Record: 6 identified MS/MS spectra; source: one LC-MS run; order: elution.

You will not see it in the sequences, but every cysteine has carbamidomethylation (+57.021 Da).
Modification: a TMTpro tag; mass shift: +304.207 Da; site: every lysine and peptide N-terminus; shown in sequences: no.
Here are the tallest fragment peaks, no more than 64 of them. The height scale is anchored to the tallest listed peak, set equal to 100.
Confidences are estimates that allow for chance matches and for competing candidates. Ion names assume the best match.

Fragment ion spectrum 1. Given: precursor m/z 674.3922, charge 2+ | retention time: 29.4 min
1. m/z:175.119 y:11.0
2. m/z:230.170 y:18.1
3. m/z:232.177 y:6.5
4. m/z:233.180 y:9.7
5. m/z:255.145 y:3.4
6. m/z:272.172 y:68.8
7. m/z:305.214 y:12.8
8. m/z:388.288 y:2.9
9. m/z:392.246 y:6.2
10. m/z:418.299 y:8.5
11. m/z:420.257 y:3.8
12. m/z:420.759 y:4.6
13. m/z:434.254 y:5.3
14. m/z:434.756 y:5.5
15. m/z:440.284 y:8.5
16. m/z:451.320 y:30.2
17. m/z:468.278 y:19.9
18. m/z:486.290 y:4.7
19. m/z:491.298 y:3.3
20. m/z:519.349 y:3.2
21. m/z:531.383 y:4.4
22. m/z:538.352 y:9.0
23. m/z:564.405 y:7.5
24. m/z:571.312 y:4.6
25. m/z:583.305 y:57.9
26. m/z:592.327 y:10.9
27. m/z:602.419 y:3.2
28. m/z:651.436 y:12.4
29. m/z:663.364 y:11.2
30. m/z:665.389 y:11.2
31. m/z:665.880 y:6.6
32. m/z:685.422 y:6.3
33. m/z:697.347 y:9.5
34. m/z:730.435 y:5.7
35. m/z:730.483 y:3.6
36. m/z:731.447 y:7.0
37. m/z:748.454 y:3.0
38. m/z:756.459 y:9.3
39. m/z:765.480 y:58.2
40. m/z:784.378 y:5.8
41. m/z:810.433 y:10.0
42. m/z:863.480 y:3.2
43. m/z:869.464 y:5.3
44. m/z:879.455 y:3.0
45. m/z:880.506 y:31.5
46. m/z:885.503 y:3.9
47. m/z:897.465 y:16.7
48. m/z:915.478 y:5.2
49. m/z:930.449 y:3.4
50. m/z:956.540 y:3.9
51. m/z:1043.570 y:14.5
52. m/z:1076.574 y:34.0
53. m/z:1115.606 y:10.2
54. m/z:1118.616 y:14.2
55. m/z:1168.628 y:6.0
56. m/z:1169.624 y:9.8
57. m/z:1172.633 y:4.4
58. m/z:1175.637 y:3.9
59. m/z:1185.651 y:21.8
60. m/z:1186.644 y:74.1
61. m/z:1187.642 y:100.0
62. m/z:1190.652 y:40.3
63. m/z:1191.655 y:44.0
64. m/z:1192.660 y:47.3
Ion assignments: 451.320 y1, 538.352 y2, 685.422 y3, 756.459 y4, 885.503 y5, 956.540 y6, 392.246 b1, 592.327 b3, 663.364 b4, 810.433 b5, 897.465 b6, 879.455 b6-H2O, 869.464 a6, 665.389 precursor-H2O++, 665.880 precursor-NH3++, 305.214 tag ion
Candidate peptides:
* SAEAFSK, 0.90
Theoretical neutral mass: 1346.7691 Da; Cleavages seen: 6 of 6; Source protein: Syntaxin-binding protein 5-like (Stxbp5l, Q5DQR4); Protein positions: 1162-1168; Precursor neutral mass: 1346.770 Da

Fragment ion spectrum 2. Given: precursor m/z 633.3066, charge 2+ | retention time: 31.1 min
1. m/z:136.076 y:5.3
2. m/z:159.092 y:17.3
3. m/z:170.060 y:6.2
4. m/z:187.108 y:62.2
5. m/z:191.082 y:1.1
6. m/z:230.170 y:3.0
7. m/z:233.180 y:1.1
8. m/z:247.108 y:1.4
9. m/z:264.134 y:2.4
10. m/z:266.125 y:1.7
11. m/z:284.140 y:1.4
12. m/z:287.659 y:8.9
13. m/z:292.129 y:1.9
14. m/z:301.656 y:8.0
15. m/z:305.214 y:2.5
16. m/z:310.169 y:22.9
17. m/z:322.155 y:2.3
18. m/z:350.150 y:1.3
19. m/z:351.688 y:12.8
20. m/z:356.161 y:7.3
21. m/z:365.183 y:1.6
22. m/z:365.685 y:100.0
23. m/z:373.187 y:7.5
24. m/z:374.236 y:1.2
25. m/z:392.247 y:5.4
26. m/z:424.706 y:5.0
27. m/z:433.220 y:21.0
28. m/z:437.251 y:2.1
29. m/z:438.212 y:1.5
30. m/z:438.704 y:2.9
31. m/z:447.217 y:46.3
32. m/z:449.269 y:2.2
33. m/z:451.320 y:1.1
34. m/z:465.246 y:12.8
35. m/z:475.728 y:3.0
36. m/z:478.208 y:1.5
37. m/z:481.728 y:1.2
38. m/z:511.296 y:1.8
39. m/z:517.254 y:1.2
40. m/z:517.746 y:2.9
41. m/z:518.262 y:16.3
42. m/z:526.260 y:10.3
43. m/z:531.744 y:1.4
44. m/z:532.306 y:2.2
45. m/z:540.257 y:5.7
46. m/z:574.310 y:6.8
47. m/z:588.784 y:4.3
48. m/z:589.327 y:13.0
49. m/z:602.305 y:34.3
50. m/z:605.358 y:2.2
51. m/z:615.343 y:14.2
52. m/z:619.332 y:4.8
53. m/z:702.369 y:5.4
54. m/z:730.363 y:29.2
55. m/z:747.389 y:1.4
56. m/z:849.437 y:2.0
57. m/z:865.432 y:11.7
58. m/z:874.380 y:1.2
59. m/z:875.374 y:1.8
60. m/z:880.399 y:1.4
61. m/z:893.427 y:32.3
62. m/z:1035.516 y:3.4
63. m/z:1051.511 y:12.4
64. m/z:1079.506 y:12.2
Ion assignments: 187.108 y2, 373.187 y3, 465.246 b1, 602.305 b2, 730.363 b3, 893.427 b4, 447.217 b4++, 1079.506 b5, 540.257 b5++, 588.784 b6++, 438.212 b4-H2O++, 438.704 b4-NH3++, 531.744 b5-NH3++, 437.251 a1, 574.310 a2, 702.369 a3, 865.432 a4, 1051.511 a5, 264.134 internal QY-CO, 266.125 internal HQ, 284.140 internal WP, 292.129 internal QY, 322.155 internal YW-CO, 350.150 internal YW, 478.208 internal QYW, 136.076 imm(Y), 159.092 imm(W), 305.214 tag ion
Candidate peptides:
* CHQYWPA, 0.98
Theoretical neutral mass: 1264.5984 Da; Cleavages seen: 6 of 6; Precursor neutral mass: 1264.599 Da

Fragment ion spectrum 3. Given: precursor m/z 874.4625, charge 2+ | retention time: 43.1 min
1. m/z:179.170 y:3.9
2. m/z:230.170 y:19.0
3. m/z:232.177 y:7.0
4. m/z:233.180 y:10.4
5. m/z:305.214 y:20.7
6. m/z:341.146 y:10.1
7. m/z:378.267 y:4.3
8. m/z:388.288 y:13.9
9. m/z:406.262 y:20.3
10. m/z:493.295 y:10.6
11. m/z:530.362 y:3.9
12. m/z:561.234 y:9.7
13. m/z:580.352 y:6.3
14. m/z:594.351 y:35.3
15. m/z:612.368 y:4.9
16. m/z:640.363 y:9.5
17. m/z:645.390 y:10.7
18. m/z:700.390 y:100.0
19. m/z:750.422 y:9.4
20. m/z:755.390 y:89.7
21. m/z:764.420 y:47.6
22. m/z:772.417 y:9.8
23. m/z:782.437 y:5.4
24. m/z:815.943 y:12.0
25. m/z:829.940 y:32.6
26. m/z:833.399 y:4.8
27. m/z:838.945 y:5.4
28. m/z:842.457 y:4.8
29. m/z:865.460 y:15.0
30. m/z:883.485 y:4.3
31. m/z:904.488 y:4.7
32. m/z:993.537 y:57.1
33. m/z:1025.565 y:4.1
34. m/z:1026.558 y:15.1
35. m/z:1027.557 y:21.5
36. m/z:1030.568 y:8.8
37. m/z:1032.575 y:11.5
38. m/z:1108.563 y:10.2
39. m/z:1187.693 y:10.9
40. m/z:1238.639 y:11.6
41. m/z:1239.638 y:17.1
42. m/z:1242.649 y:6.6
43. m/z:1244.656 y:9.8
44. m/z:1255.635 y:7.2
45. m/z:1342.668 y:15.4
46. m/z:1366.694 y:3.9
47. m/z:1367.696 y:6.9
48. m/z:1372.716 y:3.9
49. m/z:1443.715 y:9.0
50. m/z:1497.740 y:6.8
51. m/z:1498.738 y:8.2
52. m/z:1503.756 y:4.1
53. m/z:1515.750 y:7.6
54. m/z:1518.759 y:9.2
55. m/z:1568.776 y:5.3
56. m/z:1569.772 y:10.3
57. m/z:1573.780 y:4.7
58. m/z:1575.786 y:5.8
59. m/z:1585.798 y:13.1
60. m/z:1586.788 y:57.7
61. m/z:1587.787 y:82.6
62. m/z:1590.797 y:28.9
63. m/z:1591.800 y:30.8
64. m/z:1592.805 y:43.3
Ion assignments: 561.234 y5, 993.537 y6, 1108.563 y7, 1255.635 y8, 1342.668 y9, 406.262 b1, 493.295 b2, 640.363 b3, 755.390 b4, 1187.693 b5, 594.351 b5++, 700.390 b7++, 764.420 b8++, 829.940 b9++, 378.267 a1, 612.368 a3, 865.460 precursor-H2O++, 341.146 internal PDQ, 530.362 internal KP, 645.390 internal DKP, 782.437 internal SFDK, 305.214 tag ion
Candidate peptides:
* TSFDKPDQMA, 0.99
Theoretical neutral mass: 1746.9108 Da; Cleavages seen: 8 of 9; Source protein: Nck-associated protein 1 (Nckap1, P28660); Protein positions: 882-891; Precursor neutral mass: 1746.910 Da

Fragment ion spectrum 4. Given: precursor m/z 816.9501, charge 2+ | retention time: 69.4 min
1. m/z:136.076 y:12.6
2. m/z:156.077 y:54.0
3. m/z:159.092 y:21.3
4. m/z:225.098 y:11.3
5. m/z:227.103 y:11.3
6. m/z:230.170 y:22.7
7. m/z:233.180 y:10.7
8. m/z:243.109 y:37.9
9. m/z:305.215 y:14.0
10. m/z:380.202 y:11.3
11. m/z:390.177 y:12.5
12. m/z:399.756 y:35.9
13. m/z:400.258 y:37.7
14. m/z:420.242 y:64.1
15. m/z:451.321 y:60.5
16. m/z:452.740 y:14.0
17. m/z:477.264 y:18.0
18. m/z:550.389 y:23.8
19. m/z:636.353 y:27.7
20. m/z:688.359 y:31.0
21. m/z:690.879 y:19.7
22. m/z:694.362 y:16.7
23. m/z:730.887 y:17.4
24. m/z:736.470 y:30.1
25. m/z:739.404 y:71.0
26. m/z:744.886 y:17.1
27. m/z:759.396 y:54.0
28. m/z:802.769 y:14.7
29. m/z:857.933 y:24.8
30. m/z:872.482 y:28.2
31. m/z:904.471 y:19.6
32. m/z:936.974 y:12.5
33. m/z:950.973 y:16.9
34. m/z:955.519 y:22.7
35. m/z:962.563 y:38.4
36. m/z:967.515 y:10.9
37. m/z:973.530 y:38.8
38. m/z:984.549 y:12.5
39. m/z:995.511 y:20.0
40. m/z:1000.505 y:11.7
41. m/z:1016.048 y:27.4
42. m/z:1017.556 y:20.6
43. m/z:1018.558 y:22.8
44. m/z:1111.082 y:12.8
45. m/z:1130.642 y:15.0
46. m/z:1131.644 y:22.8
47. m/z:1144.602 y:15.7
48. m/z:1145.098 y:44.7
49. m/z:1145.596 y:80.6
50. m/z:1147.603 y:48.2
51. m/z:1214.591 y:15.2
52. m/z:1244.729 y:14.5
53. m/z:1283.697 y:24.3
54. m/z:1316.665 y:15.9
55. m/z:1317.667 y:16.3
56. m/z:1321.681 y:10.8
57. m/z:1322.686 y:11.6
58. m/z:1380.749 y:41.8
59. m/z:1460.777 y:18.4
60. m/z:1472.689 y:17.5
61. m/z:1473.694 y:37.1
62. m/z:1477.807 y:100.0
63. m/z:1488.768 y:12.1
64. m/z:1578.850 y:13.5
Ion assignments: 156.077 y1, 243.109 y2, 390.177 y3, 636.353 b3, 904.471 b6, 1017.556 b7, 1130.642 b8, 225.098 y2-H2O, 305.215 tag ion, 1018.558 b7 isotope
Candidate peptides:
* TTEPNGLILFSH, 0.95
Theoretical neutral mass: 1631.8844 Da; Cleavages seen: 7 of 11; Source protein: Neurexin-1 (Nrxn1, Q9CS84); Protein positions: 517-528; Precursor neutral mass: 1631.886 Da

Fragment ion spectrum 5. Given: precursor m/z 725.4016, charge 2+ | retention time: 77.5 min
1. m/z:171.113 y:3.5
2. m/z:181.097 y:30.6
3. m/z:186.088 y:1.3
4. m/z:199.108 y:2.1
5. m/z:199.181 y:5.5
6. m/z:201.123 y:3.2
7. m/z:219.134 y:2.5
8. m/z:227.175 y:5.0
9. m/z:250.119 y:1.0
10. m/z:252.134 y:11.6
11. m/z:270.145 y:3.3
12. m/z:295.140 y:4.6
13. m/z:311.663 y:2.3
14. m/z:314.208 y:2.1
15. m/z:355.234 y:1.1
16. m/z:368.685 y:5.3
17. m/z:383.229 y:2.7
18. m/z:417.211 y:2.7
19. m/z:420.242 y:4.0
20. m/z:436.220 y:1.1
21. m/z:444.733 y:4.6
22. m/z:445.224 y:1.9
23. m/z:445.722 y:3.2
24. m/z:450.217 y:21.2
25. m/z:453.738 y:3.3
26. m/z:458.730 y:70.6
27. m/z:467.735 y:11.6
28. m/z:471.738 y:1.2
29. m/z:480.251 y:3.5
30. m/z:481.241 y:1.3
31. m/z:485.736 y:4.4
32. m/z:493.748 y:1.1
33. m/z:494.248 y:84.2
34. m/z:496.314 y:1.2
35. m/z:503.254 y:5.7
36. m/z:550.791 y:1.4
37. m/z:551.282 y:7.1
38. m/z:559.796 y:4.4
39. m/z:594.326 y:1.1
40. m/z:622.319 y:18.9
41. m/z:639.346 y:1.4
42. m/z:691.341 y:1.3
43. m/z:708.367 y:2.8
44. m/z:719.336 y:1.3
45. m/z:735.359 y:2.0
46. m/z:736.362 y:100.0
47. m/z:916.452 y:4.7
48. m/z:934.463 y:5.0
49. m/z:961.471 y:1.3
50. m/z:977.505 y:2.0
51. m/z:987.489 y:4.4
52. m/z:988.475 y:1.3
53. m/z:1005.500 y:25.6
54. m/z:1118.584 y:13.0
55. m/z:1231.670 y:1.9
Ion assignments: 219.134 y2, 420.242 b1, 551.282 b2, 622.319 b3, 736.362 b4, 934.463 b6, 1005.500 b7, 1118.584 b8, 1231.670 b9, 201.123 y2-H2O, 314.208 y3-H2O, 719.336 b4-NH3, 916.452 b6-H2O, 987.489 b7-H2O, 988.475 b7-NH3, 594.326 a3, 708.367 a4, 977.505 a7, 252.134 internal PTA-H2O, 270.145 internal PTA, 383.229 internal PTAL, 496.314 internal PTALL
Candidate peptides:
* DMANPTALLLS, 0.99
Theoretical neutral mass: 1448.7870 Da; Cleavages seen: 8 of 10; Source protein: Isocitrate dehydrogenase [NAD] subunit alpha, mitochondrial (Idh3a, Q9D6R2); Protein positions: 300-310; Precursor neutral mass: 1448.789 Da

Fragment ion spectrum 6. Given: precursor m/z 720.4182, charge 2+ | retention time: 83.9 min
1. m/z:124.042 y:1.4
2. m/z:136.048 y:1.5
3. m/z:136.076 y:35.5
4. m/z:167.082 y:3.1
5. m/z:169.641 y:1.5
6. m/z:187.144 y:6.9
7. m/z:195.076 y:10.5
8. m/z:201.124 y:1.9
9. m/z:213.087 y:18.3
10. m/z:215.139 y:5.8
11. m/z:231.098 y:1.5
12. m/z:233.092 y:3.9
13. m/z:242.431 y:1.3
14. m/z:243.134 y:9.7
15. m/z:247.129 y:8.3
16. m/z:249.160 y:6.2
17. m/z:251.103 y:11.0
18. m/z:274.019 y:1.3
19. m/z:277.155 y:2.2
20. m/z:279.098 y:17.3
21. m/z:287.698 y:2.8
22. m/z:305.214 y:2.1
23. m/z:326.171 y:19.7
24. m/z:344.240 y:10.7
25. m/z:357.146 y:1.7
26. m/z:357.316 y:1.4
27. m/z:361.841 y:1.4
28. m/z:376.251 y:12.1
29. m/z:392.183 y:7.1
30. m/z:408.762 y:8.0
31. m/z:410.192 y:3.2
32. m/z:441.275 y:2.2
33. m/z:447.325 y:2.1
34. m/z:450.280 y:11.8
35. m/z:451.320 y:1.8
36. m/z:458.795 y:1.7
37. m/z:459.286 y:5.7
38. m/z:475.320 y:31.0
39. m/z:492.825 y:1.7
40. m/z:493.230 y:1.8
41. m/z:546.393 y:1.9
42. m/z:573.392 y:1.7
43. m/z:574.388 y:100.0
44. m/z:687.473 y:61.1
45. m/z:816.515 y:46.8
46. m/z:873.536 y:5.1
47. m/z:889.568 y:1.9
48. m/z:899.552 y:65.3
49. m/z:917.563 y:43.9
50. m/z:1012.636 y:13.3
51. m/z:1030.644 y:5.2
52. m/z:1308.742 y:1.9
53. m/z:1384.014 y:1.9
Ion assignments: 247.129 y2, 410.192 y3, 376.251 b1, 475.320 b2, 574.388 b3, 687.473 b4, 816.515 b5, 917.563 b6, 1030.644 b7, 1308.742 b9, 392.183 y3-H2O, 899.552 b6-H2O, 1012.636 b7-H2O, 447.325 a2, 546.393 a3, 889.568 a6, 187.144 internal TL-CO, 213.087 internal ET-H2O, 215.139 internal TL, 231.098 internal ET, 243.134 internal LE, 249.160 internal LY-CO, 251.103 internal YD-CO, 277.155 internal LY, 279.098 internal YD, 493.230 internal TLYD, 136.076 imm(Y), 305.214 tag ion
Candidate peptides:
* AVVLETLYDL, 0.99
Theoretical neutral mass: 1438.8244 Da; Cleavages seen: 9 of 9; Source protein: Glycogen debranching enzyme (Agl, F8VPN4); Protein positions: 1523-1532; Precursor neutral mass: 1438.822 Da

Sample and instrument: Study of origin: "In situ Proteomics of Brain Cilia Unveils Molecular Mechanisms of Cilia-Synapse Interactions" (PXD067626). Derived from Mus musculus. The peptides come from proteins digested with trypsin. How were the ions fragmented? By HCD.